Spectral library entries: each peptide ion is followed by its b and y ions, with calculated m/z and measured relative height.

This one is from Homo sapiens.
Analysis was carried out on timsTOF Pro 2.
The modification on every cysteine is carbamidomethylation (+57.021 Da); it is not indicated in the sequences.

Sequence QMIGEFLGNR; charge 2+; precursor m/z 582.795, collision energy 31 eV
1036.524 ... 891 = y9; 905.484 ... 1848 = y8; 819.407 ... 1152 = b7; 792.400 ... 10000 = y7;
735.378 ... 2522 = y6; 606.336 ... 2891 = y5; 559.254 ... 1108 = b5; 459.267 ... 1434 = y4;
373.190 ... 1718 = b3; 346.183 ... 2261 = y3; 260.106 ... 1174 = b2

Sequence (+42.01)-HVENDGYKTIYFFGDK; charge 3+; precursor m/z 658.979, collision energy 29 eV
914.912 ... 2185 = b15^2; 898.430 ... 3840 = y15^2; 857.399 ... 3840 = b14^2; 681.820 ... 662 = b11^2;
669.840 ... 9932 = y11^2; 637.258 ... 4768 = b5; 613.298 ... 5098 = y5; 600.288 ... 10000 = b10^2;
522.231 ... 1854 = b4

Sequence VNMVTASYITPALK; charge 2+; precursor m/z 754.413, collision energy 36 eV
1408.750 ... 2744 = y13; 1294.708 ... 465 = y12; 1248.629 ... 1070 = b12; 1163.667 ... 2047 = y11;
1080.539 ... 2930 = b10; 1064.599 ... 10000 = y10; 979.492 ... 2140 = b9; 963.551 ... 2559 = y9;
892.514 ... 3721 = y8; 866.408 ... 2465 = b8; 805.482 ... 6323 = y7; 703.344 ... 1675 = b7;
642.419 ... 4465 = y6; 616.312 ... 2372 = b6; 545.275 ... 2976 = b5; 529.334 ... 3210 = y5;
444.228 ... 2325 = b4; 428.287 ... 5117 = y4; 345.159 ... 4141 = b3; 331.234 ... 1209 = y3;
260.197 ... 2976 = y2; 214.119 ... 3350 = b2

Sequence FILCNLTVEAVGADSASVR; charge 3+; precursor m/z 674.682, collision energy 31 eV
1090.560 ... 5000 = b9; 1061.522 ... 833 = y11; 881.444 ... 5083 = y17^2; 862.449 ... 3416 = b7;
824.902 ... 9751 = y16^2; 761.401 ... 5918 = b6; 705.353 ... 1750 = y7; 648.317 ... 6499 = b5;
432.257 ... 5918 = y4; 374.244 ... 6665 = b3; 274.187 ... 1750 = y2; 261.160 ... 10000 = b2

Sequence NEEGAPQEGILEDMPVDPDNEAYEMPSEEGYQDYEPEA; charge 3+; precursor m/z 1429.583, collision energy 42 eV
1644.637 ... 1848 = y14; 1513.647 ... 2017 = b14; 1513.597 ... 2942 = y13; 1267.580 ... 3025 = b12;
1200.469 ... 6387 = y10; 1138.537 ... 3530 = b11; 1071.427 ... 2856 = y9; 1025.453 ... 4119 = b10;
1014.405 ... 5044 = y8; 855.348 ... 2773 = b8; 851.342 ... 5376 = y7; 726.305 ... 3782 = b7;
608.256 ... 5127 = y5; 598.247 ... 4202 = b6; 501.194 ... 2354 = b5; 445.193 ... 5376 = y4;
373.135 ... 10000 = b3; 316.150 ... 4790 = y3

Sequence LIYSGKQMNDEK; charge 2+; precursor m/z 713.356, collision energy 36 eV
1312.620 ... 5073 = y11; 1199.536 ... 5522 = y10; 1150.556 ... 1493 = b10; 1036.473 ... 7461 = y9;
1035.529 ... 9106 = b9; 949.441 ... 3582 = y8; 892.419 ... 1791 = y7; 790.446 ... 4775 = b7;
764.324 ... 7612 = y6; 662.387 ... 3135 = b6; 636.266 ... 9404 = y5; 505.225 ... 4180 = y4;
477.271 ... 5972 = b4; 391.182 ... 10000 = y3

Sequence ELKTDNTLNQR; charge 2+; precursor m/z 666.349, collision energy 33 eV
1089.565 ... 6460 = y9; 961.470 ... 4153 = y8; 915.478 ... 6309 = b8; 860.422 ... 10000 = y7;
745.395 ... 8154 = y6; 701.346 ... 1692 = b6; 631.352 ... 3999 = y5; 587.304 ... 7847 = b5;
417.220 ... 4153 = y3; 371.229 ... 5386 = b3; 303.178 ... 3230 = y2

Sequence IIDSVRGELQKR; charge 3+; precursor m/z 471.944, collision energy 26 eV
870.468 ... 685 = b8; 730.421 ... 898 = y6; 673.399 ... 733 = y5; 650.870 ... 6265 = y11^2;
594.328 ... 10000 = y10^2; 556.309 ... 130 = b10^2; 544.357 ... 615 = y4; 536.815 ... 815 = y9^2;
227.175 ... 650 = b2

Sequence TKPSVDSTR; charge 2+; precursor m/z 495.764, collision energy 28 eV
816.410 ... 1049 = b8; 761.379 ... 10000 = y7; 664.326 ... 2622 = y6; 628.330 ... 1936 = b6;
577.294 ... 1693 = y5; 363.199 ... 1129 = y3

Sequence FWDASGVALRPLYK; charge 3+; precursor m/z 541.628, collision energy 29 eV
1289.721 ... 316 = y12; 1174.694 ... 1703 = y11; 1103.657 ... 1893 = y10; 1016.625 ... 2493 = y9;
959.604 ... 1483 = y8; 860.535 ... 2272 = y7; 834.378 ... 316 = b8; 789.498 ... 4512 = y6;
738.885 ... 2051 = b13^2; 738.404 ... 5176 = y13^2; 676.414 ... 1830 = y5; 664.273 ... 1672 = b6;
645.364 ... 10000 = y12^2; 587.851 ... 2240 = y11^2; 552.332 ... 9526 = y10^2; 520.313 ... 2019 = y4;
508.816 ... 2681 = y9^2; 480.305 ... 3091 = y8^2; 449.182 ... 662 = b3; 430.771 ... 2776 = y7^2;
334.155 ... 2113 = b2; 310.176 ... 789 = y2

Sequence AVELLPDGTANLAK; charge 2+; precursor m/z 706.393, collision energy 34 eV
1265.674 ... 209 = b13; 1241.674 ... 449 = y12; 1194.636 ... 199 = b12; 1112.631 ... 508 = y11;
1081.552 ... 558 = b11; 999.547 ... 1395 = y10; 896.472 ... 708 = b9; 886.463 ... 10000 = y9;
795.425 ... 259 = b8; 789.410 ... 170 = y8; 674.383 ... 708 = y7; 623.376 ... 529 = b6;
617.362 ... 558 = y6; 526.324 ... 2313 = b5; 516.314 ... 339 = y5; 445.277 ... 409 = y4;
413.239 ... 3250 = b4; 331.234 ... 628 = y3; 300.155 ... 1765 = b3

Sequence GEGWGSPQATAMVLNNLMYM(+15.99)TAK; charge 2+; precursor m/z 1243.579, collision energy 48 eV
1616.785 ... 2529 = y14; 1613.738 ... 4338 = b16; 1385.652 ... 4338 = b14; 1101.507 ... 10000 = y9;
987.464 ... 3855 = y8; 873.421 ... 6143 = y7; 760.337 ... 6865 = y6

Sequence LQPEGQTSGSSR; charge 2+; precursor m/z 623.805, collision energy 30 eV
1005.460 ... 10000 = y10; 908.407 ... 2194 = y9; 779.364 ... 2279 = y8; 594.284 ... 2194 = y6;
525.267 ... 2363 = b5; 242.150 ... 2617 = b2

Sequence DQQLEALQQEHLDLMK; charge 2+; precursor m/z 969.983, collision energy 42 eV
1695.873 ... 5898 = y14; 1567.815 ... 1666 = y13; 1433.702 ... 7690 = b12; 1325.688 ... 1666 = y11;
1254.651 ... 6025 = y10; 1183.559 ... 8203 = b10; 1141.567 ... 1410 = y9; 1013.508 ... 2820 = y8;
926.458 ... 2563 = b8; 885.450 ... 3206 = y7; 798.399 ... 5513 = b7; 756.407 ... 6152 = y6;
685.315 ... 5386 = b6; 614.278 ... 10000 = b5; 506.264 ... 6665 = y4; 485.235 ... 8716 = b4;
372.151 ... 6797 = b3